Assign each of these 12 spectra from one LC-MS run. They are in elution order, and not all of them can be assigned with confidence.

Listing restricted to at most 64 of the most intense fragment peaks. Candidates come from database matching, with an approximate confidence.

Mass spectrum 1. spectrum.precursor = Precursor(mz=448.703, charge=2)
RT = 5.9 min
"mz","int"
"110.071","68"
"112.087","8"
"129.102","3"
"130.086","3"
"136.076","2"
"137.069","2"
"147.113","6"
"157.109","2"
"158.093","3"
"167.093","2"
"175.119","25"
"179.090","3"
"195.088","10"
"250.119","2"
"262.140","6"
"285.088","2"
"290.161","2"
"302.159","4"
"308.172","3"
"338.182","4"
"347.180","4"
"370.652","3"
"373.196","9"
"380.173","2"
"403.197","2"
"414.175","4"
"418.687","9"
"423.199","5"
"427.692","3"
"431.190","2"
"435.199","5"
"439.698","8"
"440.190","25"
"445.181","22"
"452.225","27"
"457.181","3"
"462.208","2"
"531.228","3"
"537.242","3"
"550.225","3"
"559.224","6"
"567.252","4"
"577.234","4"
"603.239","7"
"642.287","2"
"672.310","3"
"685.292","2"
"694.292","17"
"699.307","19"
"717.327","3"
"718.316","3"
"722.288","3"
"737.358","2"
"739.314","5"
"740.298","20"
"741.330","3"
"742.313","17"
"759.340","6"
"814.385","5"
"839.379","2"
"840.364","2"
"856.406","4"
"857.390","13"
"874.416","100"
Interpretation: HGLDNYR and a sodium ion in place of a proton (+21.982 Da), position not fixed by the fragments
Probability correct: 90%
Fragment assignments:
110.07,H immonium
112.09,R-NH3 immonium
136.08,Y immonium
157.11,y1-H2O
158.09,y1-NH3
167.09,a2
175.12,y1
195.09,b2
290.16,b3-H2O
308.17,b3
338.18,y2
380.17,y6^2+
435.20,y3-NH3
439.70,p-H2O^2+
440.19,p-NH3^2+
445.18,b4
452.23,y3
531.23,a5
559.22,b5
685.29,y5-NH3
694.29,a6
722.29,b6
741.33,y6-H2O
742.31,y6-NH3
759.34,y6

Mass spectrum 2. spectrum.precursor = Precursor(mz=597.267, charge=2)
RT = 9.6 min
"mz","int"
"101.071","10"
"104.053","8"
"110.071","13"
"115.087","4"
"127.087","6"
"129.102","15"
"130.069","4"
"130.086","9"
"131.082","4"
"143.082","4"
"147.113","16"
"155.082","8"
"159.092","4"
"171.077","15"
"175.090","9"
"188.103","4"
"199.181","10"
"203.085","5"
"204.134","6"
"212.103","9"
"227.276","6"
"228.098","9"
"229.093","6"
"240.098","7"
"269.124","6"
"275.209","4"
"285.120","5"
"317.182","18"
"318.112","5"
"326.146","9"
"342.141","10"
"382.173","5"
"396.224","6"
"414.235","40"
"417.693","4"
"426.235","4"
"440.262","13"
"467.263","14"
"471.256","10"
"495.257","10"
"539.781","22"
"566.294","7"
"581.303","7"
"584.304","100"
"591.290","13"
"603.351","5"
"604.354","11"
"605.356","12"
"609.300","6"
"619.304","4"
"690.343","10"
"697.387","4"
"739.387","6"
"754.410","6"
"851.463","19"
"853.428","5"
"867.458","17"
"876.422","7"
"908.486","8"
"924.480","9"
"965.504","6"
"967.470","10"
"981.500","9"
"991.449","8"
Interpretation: MADWANDDKK
Probability correct: 90%
Monoisotopic mass: 1192.5183 Da
Fragment assignments:
104.05,M immonium
129.10,y1-H2O
130.09,y1-NH3
147.11,y1
159.09,W immonium
175.09,a2
203.09,b2
275.21,y2
318.11,b3
619.30,y5
690.34,y6
876.42,y7
991.45,y8

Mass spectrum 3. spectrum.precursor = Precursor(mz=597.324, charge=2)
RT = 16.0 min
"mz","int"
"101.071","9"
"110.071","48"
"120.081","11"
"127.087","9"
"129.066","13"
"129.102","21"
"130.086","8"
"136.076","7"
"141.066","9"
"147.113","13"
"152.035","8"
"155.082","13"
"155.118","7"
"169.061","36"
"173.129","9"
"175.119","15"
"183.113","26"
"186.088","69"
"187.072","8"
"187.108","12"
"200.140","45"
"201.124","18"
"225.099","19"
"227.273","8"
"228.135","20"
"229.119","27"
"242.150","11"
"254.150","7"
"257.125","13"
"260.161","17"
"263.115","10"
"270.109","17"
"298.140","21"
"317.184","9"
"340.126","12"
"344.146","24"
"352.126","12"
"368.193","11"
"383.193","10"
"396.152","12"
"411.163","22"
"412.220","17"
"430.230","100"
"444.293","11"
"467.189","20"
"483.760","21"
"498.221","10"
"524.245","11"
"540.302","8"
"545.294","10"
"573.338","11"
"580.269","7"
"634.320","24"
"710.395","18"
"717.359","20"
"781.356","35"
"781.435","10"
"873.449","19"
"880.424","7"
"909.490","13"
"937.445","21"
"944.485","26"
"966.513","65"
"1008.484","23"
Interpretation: NLGGAAHEIGVR
Probability correct: 99%
Monoisotopic mass: 1192.6313 Da
Fragment assignments:
110.07,H immonium
175.12,y1
186.09,int. GGA
200.14,a2
228.14,b2
257.13,int. GGAA
444.29,y4
483.76,y10^2+
540.30,y11^2+
573.34,y5
710.40,y6
781.44,y7
909.49,y9
966.51,y10

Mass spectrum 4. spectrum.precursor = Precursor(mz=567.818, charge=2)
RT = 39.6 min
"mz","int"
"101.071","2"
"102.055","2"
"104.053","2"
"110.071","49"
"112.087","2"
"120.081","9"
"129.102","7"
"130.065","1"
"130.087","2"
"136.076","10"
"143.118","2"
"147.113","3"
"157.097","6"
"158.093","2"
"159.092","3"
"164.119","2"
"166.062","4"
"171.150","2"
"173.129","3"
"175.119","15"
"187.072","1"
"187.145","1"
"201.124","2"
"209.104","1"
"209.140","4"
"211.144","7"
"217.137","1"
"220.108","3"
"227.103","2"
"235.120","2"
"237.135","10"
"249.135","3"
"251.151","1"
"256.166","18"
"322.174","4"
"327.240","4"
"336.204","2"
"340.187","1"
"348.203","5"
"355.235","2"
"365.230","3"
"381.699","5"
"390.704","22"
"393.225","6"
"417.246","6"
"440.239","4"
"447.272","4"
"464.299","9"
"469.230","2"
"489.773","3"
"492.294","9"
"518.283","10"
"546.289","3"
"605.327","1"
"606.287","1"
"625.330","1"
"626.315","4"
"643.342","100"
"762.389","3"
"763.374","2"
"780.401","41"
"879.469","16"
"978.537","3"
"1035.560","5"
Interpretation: VGVVHPELER
Probability correct: 99%
Monoisotopic mass: 1133.6193 Da
Fragment assignments:
102.06,E immonium
110.07,H immonium
112.09,R-NH3 immonium
129.10,a2
157.10,b2
158.09,y1-NH3
175.12,y1
209.14,int. VH-CO
227.10,int. PE
235.12,int. HP
237.14,int. VH
256.17,b3
322.17,y5^2+
327.24,a4
336.20,int. VVH
340.19,int. PEL
355.24,b4
381.70,y6-H2O^2+
390.70,y6^2+
393.23,int. GVVH
417.25,y3
440.24,y7^2+
464.30,a5
469.23,int. PELE
489.77,y8^2+
492.29,b5
518.28,y9^2+
546.29,y4
625.33,y5-H2O
626.32,y5-NH3
643.34,y5
762.39,y6-H2O
763.37,y6-NH3
780.40,y6
879.47,y7
978.54,y8
1035.56,y9

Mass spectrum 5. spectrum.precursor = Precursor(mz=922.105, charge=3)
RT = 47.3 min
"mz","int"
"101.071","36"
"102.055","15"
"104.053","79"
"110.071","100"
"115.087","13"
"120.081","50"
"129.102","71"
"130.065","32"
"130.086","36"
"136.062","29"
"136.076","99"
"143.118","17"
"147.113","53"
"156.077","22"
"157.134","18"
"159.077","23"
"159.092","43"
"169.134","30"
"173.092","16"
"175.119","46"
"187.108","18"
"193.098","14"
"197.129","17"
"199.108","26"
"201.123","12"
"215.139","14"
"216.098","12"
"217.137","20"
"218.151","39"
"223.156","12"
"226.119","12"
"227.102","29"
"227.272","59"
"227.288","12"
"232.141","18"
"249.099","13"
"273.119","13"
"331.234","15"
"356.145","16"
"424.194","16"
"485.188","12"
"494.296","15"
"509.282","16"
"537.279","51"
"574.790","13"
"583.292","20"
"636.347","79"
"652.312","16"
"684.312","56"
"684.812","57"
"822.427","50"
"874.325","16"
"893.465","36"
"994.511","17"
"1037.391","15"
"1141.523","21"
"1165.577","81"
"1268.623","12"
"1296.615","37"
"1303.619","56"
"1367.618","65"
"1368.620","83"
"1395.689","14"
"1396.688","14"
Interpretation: NATHLVWATGGGMVPEEEM(+15.99)NQYLAK with an M+2 precursor
Probability correct: 99%
Monoisotopic mass: 2761.2840 Da
Fragment assignments:
101.07,Q immonium
102.06,E immonium
104.05,M immonium
110.07,H immonium
129.10,y1-H2O
130.09,y1-NH3
136.08,Y immonium
147.11,y1
159.08,int. TG
159.09,W immonium
169.13,int. VP-CO
173.09,int. AT
197.13,int. VP
199.11,int. PE-CO
201.12,y2-NH3
216.10,int. TGG
218.15,y2
227.10,int. PE
273.12,int. TGGG
331.23,y3
356.15,int. PEE
424.19,b4
485.19,int. PEEE
494.30,y4
509.28,a5
537.28,b5
583.29,b12^2+
636.35,b6
652.31,y11-CH4SO^2+
684.31,y11^2+
684.81,y11^2+ 13C
822.43,b7
893.47,b8
994.51,b9
1141.52,y9
1165.58,b12
1268.62,a13
1296.62,b13
1303.62,y11-CH4SO
1367.62,y11
1368.62,y11 13C
1395.69,b14
1396.69,b14 13C

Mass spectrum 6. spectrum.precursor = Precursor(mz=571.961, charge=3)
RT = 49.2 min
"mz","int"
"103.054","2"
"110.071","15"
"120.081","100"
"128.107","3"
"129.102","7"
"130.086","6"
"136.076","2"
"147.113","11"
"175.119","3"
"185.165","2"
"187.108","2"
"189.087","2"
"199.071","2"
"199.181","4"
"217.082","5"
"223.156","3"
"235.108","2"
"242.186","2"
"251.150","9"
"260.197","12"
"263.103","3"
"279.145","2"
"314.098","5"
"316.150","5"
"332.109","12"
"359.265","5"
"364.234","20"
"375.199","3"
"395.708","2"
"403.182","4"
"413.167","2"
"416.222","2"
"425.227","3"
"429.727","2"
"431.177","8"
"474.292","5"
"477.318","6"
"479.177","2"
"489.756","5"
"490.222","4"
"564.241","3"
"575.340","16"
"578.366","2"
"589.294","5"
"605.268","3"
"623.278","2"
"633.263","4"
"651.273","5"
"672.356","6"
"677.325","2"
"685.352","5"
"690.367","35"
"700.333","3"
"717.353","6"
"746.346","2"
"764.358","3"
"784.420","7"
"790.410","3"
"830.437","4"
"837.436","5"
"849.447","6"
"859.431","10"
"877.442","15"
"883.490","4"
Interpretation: IIHLTD(-18.01)DSFDTDVLK
Probability correct: 40%
Competing matches: IIHLTDD(-18.01)SFDTDVLK, probability 40%; anything else, probability 20%
The peaks do not settle the modification site.
Fragment assignments (top candidate):
110.07,H immonium
120.08,F immonium
129.10,y1-H2O
130.09,y1-NH3
147.11,y1
189.09,int. DT-CO
199.07,int. TD(-18.01)
199.18,a2
217.08,int. DT
223.16,int. IH-CO
235.11,int. SF
242.19,y2-H2O
251.15,int. IH
260.20,y2
263.10,int. FD
314.10,int. TD(-18.01)D
316.15,int. TDV
332.11,int. DTD
359.27,y3
364.23,b3
395.71,b7^2+
431.18,int. DTDV
474.29,y4
477.32,b4
479.18,int. FDTD
575.34,y5
578.37,b5
672.36,y6-H2O
690.37,y6
790.41,b7
837.44,y7
849.45,a8
859.43,b8-H2O
877.44,b8

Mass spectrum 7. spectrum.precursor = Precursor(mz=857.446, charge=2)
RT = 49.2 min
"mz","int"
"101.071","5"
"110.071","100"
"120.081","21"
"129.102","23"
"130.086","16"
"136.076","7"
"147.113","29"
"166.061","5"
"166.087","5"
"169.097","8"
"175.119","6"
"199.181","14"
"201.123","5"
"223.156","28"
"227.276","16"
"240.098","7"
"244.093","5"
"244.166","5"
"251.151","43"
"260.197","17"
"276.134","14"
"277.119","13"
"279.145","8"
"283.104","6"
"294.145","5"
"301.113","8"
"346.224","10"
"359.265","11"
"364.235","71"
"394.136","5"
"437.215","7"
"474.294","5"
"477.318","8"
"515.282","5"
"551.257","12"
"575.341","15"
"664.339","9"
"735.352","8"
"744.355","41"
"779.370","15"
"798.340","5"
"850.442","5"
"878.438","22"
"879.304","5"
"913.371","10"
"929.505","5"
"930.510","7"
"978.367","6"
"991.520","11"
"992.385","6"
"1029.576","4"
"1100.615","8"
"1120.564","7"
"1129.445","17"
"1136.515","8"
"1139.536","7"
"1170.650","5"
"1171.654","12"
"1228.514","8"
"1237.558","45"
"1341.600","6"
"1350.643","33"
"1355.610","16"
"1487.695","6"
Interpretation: IIHLTDDSFD(-18.01)TDVLK
Probability correct: 25%
Competing matches: IIHLTD(-18.01)DSFDTDVLK, probability 20%; IIHLTDD(-18.01)SFDTDVLK, probability 20%; IIHLTDDS(-18.01)FDTDVLK, probability 15%; anything else, probability 20%
The peaks do not settle the modification site.
Fragment assignments (top candidate):
110.07,H immonium
120.08,F immonium
129.10,y1-H2O
130.09,y1-NH3
147.11,y1
199.18,a2
223.16,int. IH-CO
251.15,int. IH
260.20,y2
346.22,b3-H2O
359.27,y3
364.24,b3
474.29,y4
477.32,b4
575.34,y5
735.35,y13-H2O^2+
744.36,y13^2+
1136.52,y10
1139.54,b10
1237.56,y11
1350.64,y12
1355.61,b12
1487.70,y13

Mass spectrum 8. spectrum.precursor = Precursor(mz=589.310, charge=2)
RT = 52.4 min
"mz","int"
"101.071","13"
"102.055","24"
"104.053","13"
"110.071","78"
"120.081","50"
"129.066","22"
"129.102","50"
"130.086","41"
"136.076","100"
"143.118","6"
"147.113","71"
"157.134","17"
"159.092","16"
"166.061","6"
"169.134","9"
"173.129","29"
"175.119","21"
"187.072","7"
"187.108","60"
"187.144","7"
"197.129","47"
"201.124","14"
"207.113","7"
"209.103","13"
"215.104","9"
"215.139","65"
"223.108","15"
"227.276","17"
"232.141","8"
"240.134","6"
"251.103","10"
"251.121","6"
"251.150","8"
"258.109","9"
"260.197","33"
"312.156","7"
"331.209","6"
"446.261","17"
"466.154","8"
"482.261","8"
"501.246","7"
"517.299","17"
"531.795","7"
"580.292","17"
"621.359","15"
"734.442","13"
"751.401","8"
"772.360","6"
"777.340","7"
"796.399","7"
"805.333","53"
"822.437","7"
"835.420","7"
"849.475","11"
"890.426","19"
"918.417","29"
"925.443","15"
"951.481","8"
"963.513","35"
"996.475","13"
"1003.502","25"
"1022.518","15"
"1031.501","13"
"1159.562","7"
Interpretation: DVNDLPELLK, carrying a sodium ion in place of a proton (+21.982 Da) at an undetermined site
Probability correct: 90%
Fragment assignments:
129.10,y1-H2O
130.09,y1-NH3
147.11,y1
187.11,a2
215.10,b2
260.20,y2
482.26,y8^2+
531.80,y9^2+
621.36,y5
734.44,y6
777.34,a7
805.33,b7
849.48,y7
890.43,a8
918.42,b8
963.51,y8
1003.50,a9
1031.50,b9

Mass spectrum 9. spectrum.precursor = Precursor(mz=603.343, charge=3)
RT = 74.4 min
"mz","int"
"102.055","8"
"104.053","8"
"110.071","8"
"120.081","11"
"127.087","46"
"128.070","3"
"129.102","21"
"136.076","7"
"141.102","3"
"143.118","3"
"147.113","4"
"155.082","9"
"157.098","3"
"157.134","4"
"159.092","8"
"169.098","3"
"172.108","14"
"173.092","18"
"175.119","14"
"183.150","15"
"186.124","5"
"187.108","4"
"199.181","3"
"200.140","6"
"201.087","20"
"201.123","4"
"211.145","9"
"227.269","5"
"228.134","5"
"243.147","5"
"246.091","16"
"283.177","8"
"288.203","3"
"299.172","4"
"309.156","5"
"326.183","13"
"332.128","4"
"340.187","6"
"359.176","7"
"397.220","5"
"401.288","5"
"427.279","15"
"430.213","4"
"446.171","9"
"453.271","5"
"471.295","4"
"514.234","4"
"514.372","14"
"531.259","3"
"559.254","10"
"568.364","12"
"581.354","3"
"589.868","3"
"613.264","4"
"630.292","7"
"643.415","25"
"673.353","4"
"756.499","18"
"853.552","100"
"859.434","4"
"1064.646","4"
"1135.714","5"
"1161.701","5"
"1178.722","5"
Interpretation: AEMNIAPGK(+43.01)PLELLLR
Probability correct: 90%
Monoisotopic mass: 1807.0026 Da
Fragment assignments:
102.06,E immonium
104.05,M immonium
127.09,int. PG-CO
141.10,int. AP-CO
155.08,int. PG
169.10,int. AP
173.09,a2
175.12,y1
183.15,int. PL-CO
200.14,int. NI-CO
201.09,b2
211.15,int. PL
228.13,int. NI
246.09,int. MN
288.20,y2
299.17,int. NIA
326.18,int. PGK(+43.01)
332.13,b3
340.19,int. PLE
359.18,int. MNI
397.22,int. APGK(+43.01)
401.29,y3
427.28,y7^2+
430.21,int. MNIA
446.17,b4
453.27,int. PLEL
514.37,y4
531.26,a5
559.25,b5
581.35,y10-NH3^2+
589.87,y10^2+
613.26,b6-NH3
630.29,b6
643.42,y5
756.50,y6
853.55,y7
1064.65,y9-NH3
1161.70,y10-NH3
1178.72,y10

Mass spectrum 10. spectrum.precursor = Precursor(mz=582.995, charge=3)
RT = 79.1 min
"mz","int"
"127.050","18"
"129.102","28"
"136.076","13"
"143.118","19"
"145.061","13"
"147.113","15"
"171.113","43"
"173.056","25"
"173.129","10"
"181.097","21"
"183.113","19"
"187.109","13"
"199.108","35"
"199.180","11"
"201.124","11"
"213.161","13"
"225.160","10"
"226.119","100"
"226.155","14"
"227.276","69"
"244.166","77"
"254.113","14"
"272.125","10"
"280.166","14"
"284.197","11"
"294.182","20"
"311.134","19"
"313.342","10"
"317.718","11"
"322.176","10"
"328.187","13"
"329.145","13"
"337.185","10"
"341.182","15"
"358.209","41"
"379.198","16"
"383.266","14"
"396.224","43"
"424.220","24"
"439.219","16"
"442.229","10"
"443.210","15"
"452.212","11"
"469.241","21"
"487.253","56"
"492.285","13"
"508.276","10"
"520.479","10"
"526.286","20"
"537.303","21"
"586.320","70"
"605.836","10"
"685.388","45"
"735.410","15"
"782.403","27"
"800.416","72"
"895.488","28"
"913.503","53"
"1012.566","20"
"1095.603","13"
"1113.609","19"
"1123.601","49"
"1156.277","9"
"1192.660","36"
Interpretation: unassigned

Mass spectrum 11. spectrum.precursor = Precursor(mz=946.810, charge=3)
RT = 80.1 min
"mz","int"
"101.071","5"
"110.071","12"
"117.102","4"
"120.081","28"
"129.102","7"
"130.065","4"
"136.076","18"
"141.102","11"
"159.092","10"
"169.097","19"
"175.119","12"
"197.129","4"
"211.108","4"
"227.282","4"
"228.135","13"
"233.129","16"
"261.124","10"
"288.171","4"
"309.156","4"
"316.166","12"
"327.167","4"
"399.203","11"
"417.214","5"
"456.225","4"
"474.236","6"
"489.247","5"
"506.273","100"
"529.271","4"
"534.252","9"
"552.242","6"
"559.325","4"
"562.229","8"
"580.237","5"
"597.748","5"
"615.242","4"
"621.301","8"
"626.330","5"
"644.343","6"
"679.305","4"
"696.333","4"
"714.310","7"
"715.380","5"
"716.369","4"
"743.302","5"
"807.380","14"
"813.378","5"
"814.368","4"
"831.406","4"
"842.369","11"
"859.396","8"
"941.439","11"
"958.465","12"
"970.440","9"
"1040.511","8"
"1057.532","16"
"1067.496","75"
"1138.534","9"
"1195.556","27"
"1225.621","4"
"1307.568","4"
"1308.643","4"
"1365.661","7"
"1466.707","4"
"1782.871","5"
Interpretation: VQNTN(-17.03)GVYVVPAFTGLGAPYWDPYAR
Probability correct: 20%
Competing matches: VQN(-17.03)TNGVYVVPAFTGLGAPYWDPYAR, probability 20%; anything else, probability 60%
The peaks do not settle the modification site.
Fragment assignments (top candidate):
101.07,Q immonium
120.08,F immonium
136.08,Y immonium
141.10,int. PA-CO
159.09,W immonium
169.10,int. PA
175.12,y1
197.13,int. VP
211.11,b2-NH3
228.14,b2
233.13,int. PY-CO
261.12,int. PY
316.17,int. PAF
417.21,int. PAFT
474.24,int. PAFTG
489.25,y4-NH3
506.27,y4
534.25,y8^2+
562.23,int. PYWD
580.24,b6-NH3
621.30,y5
679.31,b7-NH3
696.33,b7
807.38,y6
831.41,a8
842.37,b8-NH3
859.40,b8
941.44,b9-NH3
958.47,b9
970.44,y7
1040.51,b10-NH3
1057.53,b10
1067.50,y8
1138.53,y9
1195.56,y10
1225.62,b12
1308.64,y11
1365.66,y12
1466.71,y13

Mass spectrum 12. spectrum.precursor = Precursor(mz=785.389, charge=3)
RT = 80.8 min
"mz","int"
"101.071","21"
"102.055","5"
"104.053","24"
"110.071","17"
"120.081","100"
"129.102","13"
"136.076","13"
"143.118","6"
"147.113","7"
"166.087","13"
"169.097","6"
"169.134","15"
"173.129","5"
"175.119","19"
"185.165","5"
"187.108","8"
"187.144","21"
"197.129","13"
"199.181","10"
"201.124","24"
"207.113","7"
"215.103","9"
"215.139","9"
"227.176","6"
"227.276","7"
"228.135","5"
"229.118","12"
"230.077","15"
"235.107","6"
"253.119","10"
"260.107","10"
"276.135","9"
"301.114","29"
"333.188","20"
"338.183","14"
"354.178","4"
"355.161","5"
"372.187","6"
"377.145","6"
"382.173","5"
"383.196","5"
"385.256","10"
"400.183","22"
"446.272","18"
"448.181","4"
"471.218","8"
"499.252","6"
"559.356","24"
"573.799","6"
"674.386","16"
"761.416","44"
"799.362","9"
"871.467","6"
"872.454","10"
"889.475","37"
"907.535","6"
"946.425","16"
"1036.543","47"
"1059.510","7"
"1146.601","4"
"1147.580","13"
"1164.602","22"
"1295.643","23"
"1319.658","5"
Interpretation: VDGGAVANN(+0.98)FLMQFQSDILGTR
Probability correct: 50%
Competing matches: VDGGAVAN(+0.98)NFLMQFQSDILGTR, probability 45%
The peaks do not settle the modification site.
Fragment assignments (top candidate):
101.07,Q immonium
104.05,M immonium
120.08,F immonium
175.12,y1
187.11,a2
199.18,int. IL-CO
201.12,int. DI-CO
215.10,b2
227.18,int. IL
228.14,int. GAV
229.12,int. DI
230.08,int. NN(+0.98)
260.11,int. MQ
276.14,int. QF
301.11,int. ANN(+0.98)
333.19,y3
372.19,a5
377.15,int. NN(+0.98)F
382.17,b5-H2O
400.18,b5
446.27,y4
448.18,int. ANN(+0.98)F
499.25,b6
559.36,y5
573.80,y10-H2O^2+
674.39,y6
761.42,y7
799.36,b9
871.47,y8-H2O
872.45,y8-NH3
889.48,y8
946.43,b10
1036.54,y9
1059.51,b11
1146.60,y10-H2O
1147.58,y10-NH3
1164.60,y10
1295.64,y11

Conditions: Protease: trypsin. The fragments were produced by HCD.